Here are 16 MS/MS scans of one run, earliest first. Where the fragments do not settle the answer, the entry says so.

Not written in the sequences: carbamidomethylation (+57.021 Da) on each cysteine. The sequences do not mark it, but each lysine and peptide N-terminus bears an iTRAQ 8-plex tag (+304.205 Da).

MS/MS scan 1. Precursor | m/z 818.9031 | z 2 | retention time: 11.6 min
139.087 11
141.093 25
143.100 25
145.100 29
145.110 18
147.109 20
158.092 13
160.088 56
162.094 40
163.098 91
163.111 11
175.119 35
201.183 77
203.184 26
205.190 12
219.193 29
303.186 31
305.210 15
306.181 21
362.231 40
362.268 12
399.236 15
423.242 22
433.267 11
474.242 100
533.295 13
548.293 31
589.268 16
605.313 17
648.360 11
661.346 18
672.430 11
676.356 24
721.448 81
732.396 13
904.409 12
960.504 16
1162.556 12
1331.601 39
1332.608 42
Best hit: GPAMAWEGEPMR selected as M+1, 55%; or GGEAGCAAAVGAEGR, 15%
Different peptides fit this precursor.
Fragment annotation (best match): b1 362.23, y1 175.12, b4 661.35, y5 589.27, cleaved tag 305.21, b5 732.40, y1-NH3 158.09, y7 904.41

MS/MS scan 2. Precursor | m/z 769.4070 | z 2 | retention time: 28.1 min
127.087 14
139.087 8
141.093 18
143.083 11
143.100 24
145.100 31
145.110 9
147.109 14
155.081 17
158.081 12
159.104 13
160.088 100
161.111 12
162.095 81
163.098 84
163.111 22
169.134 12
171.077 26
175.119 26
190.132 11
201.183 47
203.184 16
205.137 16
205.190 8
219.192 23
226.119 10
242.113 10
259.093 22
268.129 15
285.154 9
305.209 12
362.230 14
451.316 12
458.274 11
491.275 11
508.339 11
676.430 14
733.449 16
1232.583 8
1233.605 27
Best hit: STESLQANVQ[Deamidated]R, 20%; or STESLQ[Deamidated]ANVQR, 15%
Positional isomers that this scan does not fully resolve.
Fragment annotation (best match): y1 175.12

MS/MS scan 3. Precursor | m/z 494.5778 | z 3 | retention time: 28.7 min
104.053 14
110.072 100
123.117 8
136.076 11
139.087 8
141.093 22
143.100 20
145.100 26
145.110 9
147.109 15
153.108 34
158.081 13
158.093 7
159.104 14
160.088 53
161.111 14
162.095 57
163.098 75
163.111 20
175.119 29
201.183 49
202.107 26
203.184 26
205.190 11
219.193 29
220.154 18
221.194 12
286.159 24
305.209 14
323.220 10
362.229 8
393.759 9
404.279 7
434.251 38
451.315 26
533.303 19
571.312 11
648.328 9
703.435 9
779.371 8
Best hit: EHMMDGVTTR selected as M+1, 99%
Share of listed intensity explained: 30%
Bond coverage: 6 of 9
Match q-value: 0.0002
Fragment annotation: imm(H) 110.07, b1 434.25, y1 175.12, b2++ 286.16, y5 533.30, imm(M) 104.05, cleaved tag 305.21, b2 571.31, y6 648.33, y7 779.37, y1-NH3 158.09

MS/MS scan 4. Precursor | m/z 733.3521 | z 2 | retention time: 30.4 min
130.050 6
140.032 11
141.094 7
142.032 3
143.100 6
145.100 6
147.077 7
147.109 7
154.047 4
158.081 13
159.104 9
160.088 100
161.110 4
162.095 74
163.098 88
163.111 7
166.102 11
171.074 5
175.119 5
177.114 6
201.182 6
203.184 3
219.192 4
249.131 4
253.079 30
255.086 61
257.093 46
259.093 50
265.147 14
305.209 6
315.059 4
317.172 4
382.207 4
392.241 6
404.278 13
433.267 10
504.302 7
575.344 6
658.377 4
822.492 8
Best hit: no reliable match

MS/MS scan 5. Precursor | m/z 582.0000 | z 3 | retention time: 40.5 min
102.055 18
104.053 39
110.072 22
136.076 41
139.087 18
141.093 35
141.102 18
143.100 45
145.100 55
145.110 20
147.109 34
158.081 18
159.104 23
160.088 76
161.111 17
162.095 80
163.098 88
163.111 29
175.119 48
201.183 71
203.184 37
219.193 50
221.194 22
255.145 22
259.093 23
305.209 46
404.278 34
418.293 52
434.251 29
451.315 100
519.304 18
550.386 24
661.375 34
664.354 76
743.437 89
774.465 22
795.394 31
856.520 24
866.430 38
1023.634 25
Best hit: SASNMAIVDVK selected as M+1, 99%
Share of listed intensity explained: 22%
Bond coverage: 5 of 10
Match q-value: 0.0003
Fragment annotation: y1 451.32, b4 664.35, cleaved tag 305.21, imm(M) 104.05, b6 866.43, b5 795.39, y2 550.39

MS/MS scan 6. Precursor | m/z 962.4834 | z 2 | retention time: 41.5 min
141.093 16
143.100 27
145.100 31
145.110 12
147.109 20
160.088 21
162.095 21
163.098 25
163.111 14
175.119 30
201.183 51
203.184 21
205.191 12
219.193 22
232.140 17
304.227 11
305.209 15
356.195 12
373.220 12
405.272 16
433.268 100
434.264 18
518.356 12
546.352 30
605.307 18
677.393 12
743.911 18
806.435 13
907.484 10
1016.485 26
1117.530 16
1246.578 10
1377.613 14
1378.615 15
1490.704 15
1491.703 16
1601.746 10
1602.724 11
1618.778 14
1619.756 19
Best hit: QLMETPANEMTPTR selected as M+1, 99%
Share of listed intensity explained: 47%
Bond coverage: 8 of 13
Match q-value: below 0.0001
Fragment annotation: b1 433.27, y1 175.12, b2 546.35, y9 1016.49, y5 605.31, a1 405.27, y13 13C 1491.70, y10 1117.53, y12 13C 1378.62, y13 1490.70, y12 1377.61, b4 806.44, y3 373.22, a2 518.36, y3-NH3 356.20, b3 677.39, y11 1246.58, b5 907.48

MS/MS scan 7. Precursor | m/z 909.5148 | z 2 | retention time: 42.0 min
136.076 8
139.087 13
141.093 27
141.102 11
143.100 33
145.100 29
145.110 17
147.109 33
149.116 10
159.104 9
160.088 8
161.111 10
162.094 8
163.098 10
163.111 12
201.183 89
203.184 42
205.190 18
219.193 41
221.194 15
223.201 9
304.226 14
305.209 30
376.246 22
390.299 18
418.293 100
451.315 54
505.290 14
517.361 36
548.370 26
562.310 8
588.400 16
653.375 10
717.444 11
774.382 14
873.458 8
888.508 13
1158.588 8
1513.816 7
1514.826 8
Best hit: LVAEGNLYSDK selected as M+1, 99%
Share of listed intensity explained: 34%
Bond coverage: 7 of 10
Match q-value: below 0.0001
Fragment annotation: b1 418.29, y1 451.32, b2 517.36, cleaved tag 305.21, a1 390.30, b3 588.40, b6 888.51, b4 717.44, y3 653.38, imm(Y) 136.08

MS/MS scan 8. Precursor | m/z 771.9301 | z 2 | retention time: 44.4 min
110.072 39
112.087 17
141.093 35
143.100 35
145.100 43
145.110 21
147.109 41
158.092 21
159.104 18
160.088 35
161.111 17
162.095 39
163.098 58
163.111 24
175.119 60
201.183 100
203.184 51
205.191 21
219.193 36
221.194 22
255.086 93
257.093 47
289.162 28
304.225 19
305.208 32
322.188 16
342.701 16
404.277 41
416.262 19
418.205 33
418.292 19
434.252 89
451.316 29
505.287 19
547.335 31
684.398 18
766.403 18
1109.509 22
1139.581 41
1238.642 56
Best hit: VNVD[Dehydrated]AVGGEALGR, 20%; or VNVDAVGGE[Dehydrated]ALGR, 15%
Positional isomers that this scan does not fully resolve.
Fragment annotation (best match): y1 175.12, b1 404.28, y12 1139.58, y1-NH3 158.09, y4 416.26, imm(R-NH3) 112.09

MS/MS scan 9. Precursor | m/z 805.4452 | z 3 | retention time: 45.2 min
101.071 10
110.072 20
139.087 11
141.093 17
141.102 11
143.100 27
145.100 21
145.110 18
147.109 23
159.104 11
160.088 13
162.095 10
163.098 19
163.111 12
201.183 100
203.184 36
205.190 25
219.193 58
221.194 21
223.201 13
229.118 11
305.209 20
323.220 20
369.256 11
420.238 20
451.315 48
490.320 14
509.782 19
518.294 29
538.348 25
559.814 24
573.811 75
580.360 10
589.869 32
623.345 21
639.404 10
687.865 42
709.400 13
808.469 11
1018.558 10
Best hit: RGSIGENQVEVMVEEK selected as M+2, 90%
Share of listed intensity explained: 27%
Bond coverage: 8 of 15
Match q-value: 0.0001
Fragment annotation: b8++ 573.81, y1 451.32, b10++ 687.87, b9++ 623.35, b7++ 509.78, y3 709.40, y4 808.47, y2 580.36, imm(Q) 101.07, b7 1018.56

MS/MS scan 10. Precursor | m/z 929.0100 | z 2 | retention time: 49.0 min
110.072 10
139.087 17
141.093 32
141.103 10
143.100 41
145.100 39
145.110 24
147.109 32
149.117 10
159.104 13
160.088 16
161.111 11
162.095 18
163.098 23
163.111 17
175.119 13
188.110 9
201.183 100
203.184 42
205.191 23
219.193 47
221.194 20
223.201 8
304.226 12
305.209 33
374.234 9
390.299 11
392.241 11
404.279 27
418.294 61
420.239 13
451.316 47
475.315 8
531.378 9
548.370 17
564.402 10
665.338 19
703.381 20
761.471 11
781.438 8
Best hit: LITEICGCGPK selected as M+1, 99%
Share of listed intensity explained: 21%
Bond coverage: 5 of 10
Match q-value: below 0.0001
Fragment annotation: b1 418.29, y1 451.32, cleaved tag 305.21, y2 548.37, a1 390.30, b4 761.47, b2 531.38

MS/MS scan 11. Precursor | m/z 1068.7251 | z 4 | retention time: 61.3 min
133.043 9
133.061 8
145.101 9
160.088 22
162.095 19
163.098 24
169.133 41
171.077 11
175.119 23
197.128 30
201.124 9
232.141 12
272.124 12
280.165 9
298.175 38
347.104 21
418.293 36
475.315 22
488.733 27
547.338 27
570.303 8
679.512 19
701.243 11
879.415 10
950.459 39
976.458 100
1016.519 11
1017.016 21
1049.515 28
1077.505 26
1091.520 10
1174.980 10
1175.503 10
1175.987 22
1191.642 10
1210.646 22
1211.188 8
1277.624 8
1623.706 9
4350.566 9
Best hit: IECQDVLDCADPVTPPGECCPVCSQTPGGGNTNFGR selected as M+3, 90%
Share of listed intensity explained: 61%
Bond coverage: 12 of 35
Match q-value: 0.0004
Fragment annotation: y10 976.46, int PV-CO 169.13, b5 950.46, int PVT 298.18, b1 418.29, int PV 197.13, b6 1049.52, y10++ 488.73, b2 547.34, y11 1077.51, y1 175.12, y2 232.14, y22++ 1174.98, y9 879.42, int VT 201.12, b11 1623.71, imm(C(cam)) 133.04, int PVT-H2O 280.17, b8 1277.62

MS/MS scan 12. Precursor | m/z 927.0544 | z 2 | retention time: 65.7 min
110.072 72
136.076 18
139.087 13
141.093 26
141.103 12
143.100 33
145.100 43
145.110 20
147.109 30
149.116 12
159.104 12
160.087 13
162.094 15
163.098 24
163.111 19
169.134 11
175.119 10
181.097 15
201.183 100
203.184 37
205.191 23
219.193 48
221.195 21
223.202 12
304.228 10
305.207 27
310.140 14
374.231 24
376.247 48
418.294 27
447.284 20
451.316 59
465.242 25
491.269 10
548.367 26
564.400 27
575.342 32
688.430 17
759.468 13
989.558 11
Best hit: AAQLATEIADIK selected as M+1, 99%
Share of listed intensity explained: 22%
Bond coverage: 8 of 11
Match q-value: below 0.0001
Fragment annotation: y1 451.32, b1 376.25, b3 575.34, y2 564.40, b2 447.28, b4 688.43, b5 759.47, b7 989.56

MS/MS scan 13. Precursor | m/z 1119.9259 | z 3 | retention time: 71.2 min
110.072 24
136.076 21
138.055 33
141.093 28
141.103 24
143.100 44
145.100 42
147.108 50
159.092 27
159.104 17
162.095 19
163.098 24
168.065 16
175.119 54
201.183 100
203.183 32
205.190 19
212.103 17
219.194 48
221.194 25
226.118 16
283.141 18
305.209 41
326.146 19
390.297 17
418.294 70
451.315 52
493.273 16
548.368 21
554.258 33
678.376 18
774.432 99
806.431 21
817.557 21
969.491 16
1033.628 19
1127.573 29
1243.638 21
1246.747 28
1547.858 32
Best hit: LMEQYGTPNNIDIWMGGVSEPLKR selected as M+1, 85%
Share of listed intensity explained: 34%
Bond coverage: 9 of 23
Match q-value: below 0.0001
Fragment annotation: b1 418.29, y1 175.12, cleaved tag 305.21, int PNNID 554.26, b7 1127.57, y9 1246.75, imm(W) 159.09, y4 817.56, b4 806.43, imm(Y) 136.08, int PNN 326.15, y6 1033.63, b3 678.38, a1 390.30, b5 969.49

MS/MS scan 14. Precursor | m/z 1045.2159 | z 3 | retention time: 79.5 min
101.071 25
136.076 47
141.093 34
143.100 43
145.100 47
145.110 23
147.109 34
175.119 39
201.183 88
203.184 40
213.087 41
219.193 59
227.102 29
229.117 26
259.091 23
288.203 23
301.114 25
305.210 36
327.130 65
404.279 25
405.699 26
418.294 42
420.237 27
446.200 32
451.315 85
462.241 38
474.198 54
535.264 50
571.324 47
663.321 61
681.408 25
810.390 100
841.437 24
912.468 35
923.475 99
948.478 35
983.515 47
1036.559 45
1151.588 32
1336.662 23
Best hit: DDQFLLDGQLLPDNFIAACTEK selected as M+2, 95%
Share of listed intensity explained: 51%
Bond coverage: 13 of 21
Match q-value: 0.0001
Fragment annotation: b4 810.39, b5 923.48, y1 451.32, int PDN 327.13, b3 663.32, int PDNF 474.20, b2 535.26, y6 983.52, b6 1036.56, cleaved tag 305.21, y5 912.47, b7 1151.59, b1 420.24, int DGQ 301.11, y3 681.41, imm(Q) 101.07, y4 841.44, b9 1336.66

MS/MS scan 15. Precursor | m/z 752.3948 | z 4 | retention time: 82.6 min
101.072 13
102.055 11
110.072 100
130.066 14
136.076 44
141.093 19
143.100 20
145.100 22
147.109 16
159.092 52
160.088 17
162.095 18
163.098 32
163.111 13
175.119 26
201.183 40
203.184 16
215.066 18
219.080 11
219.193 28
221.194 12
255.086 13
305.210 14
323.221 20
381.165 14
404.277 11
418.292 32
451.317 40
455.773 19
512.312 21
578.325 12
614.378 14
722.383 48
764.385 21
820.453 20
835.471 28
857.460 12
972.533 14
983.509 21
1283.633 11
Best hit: unknown

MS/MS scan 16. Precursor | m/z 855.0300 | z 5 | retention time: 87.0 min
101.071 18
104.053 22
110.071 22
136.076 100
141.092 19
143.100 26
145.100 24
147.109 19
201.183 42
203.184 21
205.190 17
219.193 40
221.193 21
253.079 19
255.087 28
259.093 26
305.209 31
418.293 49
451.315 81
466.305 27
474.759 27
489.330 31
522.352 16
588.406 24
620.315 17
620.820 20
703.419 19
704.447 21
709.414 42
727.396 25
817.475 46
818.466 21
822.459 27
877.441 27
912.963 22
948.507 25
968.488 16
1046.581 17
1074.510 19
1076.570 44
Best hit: LAVDNMQYLGEGTYTATALQAANDMFEDARPGVK selected as M+2, 70%; or LAVDNMQYLGEGTYTATALQ[Deamidated]AANDMFEDARPGVK selected as M+1, 15%
Deamidation and a 13C precursor both add about 1 Da.
Fragment annotation (best match): imm(Y) 136.08, y1 451.32, b1 418.29, b5 817.48, b7 1076.57, b2 489.33, cleaved tag 305.21, y13++ 877.44, y6++ 466.31, y10++ 727.40, b6 948.51, b3 588.41, imm(M) 104.05, y14++ 912.96, b4 703.42, imm(Q) 101.07, y15-NH3++ 968.49

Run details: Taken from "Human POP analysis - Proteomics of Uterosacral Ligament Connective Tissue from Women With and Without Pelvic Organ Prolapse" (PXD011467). Species: Homo sapiens. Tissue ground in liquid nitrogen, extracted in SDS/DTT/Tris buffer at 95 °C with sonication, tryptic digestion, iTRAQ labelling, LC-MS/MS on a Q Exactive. Sample details: material: uterosacral ligament connective tissue. Digestion of the proteins employed trypsin. Spectra were acquired on Q Exactive.